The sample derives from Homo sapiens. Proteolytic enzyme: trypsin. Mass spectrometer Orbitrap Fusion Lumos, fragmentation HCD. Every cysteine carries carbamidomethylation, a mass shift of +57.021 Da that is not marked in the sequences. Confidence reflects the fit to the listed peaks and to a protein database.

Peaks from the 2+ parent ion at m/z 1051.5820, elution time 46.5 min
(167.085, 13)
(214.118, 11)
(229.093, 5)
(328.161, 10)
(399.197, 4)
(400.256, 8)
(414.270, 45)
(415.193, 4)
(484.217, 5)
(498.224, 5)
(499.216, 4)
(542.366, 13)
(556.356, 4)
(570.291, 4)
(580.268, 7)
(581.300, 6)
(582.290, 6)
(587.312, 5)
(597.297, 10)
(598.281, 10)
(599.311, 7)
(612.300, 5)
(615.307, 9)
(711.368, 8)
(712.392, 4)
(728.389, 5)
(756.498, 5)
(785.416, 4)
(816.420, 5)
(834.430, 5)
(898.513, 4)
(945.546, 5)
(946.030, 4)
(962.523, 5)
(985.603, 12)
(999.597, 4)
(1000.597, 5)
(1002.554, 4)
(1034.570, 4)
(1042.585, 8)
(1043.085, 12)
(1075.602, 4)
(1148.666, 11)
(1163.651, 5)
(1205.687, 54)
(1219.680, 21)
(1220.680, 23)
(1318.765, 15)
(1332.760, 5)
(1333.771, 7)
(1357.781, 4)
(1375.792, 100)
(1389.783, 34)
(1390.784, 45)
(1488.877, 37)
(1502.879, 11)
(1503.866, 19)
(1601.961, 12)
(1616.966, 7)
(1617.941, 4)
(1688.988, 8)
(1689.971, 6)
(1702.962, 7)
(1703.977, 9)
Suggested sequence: VNNASLIGLGYTQ[Deamidated]TLRPGVK, probability 85%
Modified residues: deamidation on Q13
Precursor error: -1.8 ppm
Bond coverage: 12 of 19
Protein: Non-selective voltage-gated ion channel VDAC3 (VDAC3, Q9Y277)
Position in protein: 237-256
Protein's organism: Homo sapiens
Residues whose order the peaks leave open: V1-N2, T12-L15, P17-K20
What each peak is:
214.118  b2+
328.161  b3+
399.197  b4+
400.256  y4+
556.356  y5+
581.300  b6-H2O+
582.290  b6-NH3+
599.311  b6+
712.392  b7+
1000.597  y9+
1042.585  prec-H2O++
1043.085  prec-NH3++
1163.651  y10+
1220.680  y11+
1333.771  y12+
1390.784  y13+
1503.866  y14+
1616.966  y15+
1703.977  y16+